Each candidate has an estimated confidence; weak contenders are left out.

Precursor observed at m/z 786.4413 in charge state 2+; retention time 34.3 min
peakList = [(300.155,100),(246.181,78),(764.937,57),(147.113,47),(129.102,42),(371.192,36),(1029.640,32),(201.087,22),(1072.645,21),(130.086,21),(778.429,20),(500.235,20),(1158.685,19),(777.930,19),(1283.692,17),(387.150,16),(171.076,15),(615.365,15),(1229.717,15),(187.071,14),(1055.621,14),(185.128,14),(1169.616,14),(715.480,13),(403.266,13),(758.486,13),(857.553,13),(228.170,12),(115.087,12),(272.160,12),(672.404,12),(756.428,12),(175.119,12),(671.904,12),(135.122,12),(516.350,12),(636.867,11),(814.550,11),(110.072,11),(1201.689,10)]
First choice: ADIAESQVNKLR[Deamidated]VK (probable, 90%)
Modified residues: citrullination on R12
Molecular formula: C67H118N20O23
Monoisotopic mass: 1570.8679 Da
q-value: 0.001
Observed mass: 1570.868 Da
Residues the ladder does not order: A1-D2, S6-Q7, N9-K10
Fragment assignments:
147.113 y1+
246.181 y2+
403.266 y3+
516.350 y4+
758.486 y6+
857.553 y7+
1072.645 y9+
1201.689 y10+
636.867 y11++
187.071 b2+
300.155 b3+
371.192 b4+
500.235 b5+
1169.616 b11+
129.102 y1-H2O+
130.086 y1-NH3+
228.170 y2-H2O+
1055.621 y9-NH3+
272.160 a3+
777.930 p-NH3++
185.128 internal-IA
201.087 internal-AE
778.429 p-NH3++ 13C

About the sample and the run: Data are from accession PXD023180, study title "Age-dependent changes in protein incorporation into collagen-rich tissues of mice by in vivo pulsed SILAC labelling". Sample species: Mus musculus. Experimental condition: treatment: pulsed SILAC heavy lysine diet. The proteins had been digested by trypsin. Fragmentation | HCD.